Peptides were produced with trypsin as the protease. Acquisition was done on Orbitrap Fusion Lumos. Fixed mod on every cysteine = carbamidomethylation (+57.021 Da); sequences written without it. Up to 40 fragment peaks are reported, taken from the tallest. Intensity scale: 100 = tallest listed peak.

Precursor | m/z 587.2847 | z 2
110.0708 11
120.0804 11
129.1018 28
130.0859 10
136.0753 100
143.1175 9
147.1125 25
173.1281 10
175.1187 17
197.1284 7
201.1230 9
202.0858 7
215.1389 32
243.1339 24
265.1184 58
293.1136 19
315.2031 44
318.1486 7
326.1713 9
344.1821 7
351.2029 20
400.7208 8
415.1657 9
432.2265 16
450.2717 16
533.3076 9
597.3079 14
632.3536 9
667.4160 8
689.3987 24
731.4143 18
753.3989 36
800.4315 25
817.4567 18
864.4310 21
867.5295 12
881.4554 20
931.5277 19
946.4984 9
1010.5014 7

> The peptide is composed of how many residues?
Its length is 10 residues.

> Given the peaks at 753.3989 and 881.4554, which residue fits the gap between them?
Taking the difference yields 128.0565, in agreement with glutamine (Q), residue mass 128.0586.

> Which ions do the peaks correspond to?
147.1125 y1 +K | 351.2029 y3 +GF | 450.2717 y4 +V | 597.3079 y5 +M[Oxidation] | 753.3989 y7 +GV | 881.4554 y8 +Q | 1010.5014 y9 +E | 293.1136 b2 +YE | 129.1018 y1-H2O | 130.0859 y1-NH3 | 533.3076 y5-CH4SO | 689.3987 y7-CH4SO | 817.4567 y8-CH4SO | 864.4310 y8-NH3 | 946.4984 y9-CH4SO | 265.1184 a2 | 120.0804 imm(F) | 136.0753 imm(Y)

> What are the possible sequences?
YEQGVM[Oxidation]VGFK - confident, 99%

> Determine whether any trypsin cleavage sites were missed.
Zero missed sites.

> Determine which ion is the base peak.
m/z 136.0753, ion imm(Y), the immonium ion of tyrosine.

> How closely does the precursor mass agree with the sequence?
The m/z calculates to 587.2841, so the error is +1.1 ppm.